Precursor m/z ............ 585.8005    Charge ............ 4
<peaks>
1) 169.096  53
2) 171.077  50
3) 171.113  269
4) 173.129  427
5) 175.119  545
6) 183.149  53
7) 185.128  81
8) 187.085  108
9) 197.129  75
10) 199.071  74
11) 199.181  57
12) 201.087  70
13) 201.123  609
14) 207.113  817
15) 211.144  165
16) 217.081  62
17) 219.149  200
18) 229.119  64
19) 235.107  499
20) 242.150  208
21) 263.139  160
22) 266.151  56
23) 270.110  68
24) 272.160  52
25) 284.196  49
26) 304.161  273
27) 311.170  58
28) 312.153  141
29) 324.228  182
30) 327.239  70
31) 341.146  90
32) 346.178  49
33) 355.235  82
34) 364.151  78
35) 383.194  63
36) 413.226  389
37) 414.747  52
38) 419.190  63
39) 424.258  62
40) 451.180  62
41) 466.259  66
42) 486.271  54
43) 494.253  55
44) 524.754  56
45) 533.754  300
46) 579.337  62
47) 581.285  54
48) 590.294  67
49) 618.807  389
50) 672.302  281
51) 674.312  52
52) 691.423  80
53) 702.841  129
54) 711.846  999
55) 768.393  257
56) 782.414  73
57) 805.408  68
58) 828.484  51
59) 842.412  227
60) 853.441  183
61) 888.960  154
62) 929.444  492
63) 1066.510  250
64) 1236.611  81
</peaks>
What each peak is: internal GL at 171.113 | internal SL-CO at 173.129 | y1 at 175.119 | internal LA at 185.128 | internal ES-H2O at 199.071 | internal AE at 201.087 | internal SL at 201.123 | y3++ at 207.113 | internal ES at 217.081 | b2 at 235.107 | internal LAG at 242.150 | internal SLA at 272.160 | internal GLI at 284.196 | internal LAGL at 355.235 | b3 at 364.151 | y3 at 413.226 | b4 at 451.180 | internal WGLH at 494.253 | y10-H2O++ at 524.754 | y10++ at 533.754 | y11++ at 590.294 | y12++ at 618.807 | y6 at 672.302 | b7-H2O at 674.312 | y13-H2O++ at 702.841 | y13++ at 711.846 | y14++ at 768.393 | b8 at 805.408 | y8 at 842.412 | y16++ at 853.441 | y17++ at 888.960 | y9 at 929.444 | y10 at 1066.510 | y12 at 1236.611
Ranking:
1. YAESLAGLIWGLHSGLSGDTHR [very high]
Elemental formula: C104H158N30O32; Precursor error: +3.0 ppm; Share of listed intensity explained: 76%; Backbone bonds with an ion: 15 of 21; Source protein: Amidohydrolase family protein (MXAN_0094, Q1DG46); Protein positions: 27-48; Organism: Myxococcus xanthus; Measured neutral mass: 2339.173 Da

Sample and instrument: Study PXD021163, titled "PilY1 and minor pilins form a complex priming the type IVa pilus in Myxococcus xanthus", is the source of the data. This one is from Myxococcus xanthus DK 1622. The sample: strain: DK1622 derivative. Enzyme: trypsin. The experiment used Q Exactive as its mass spectrometer.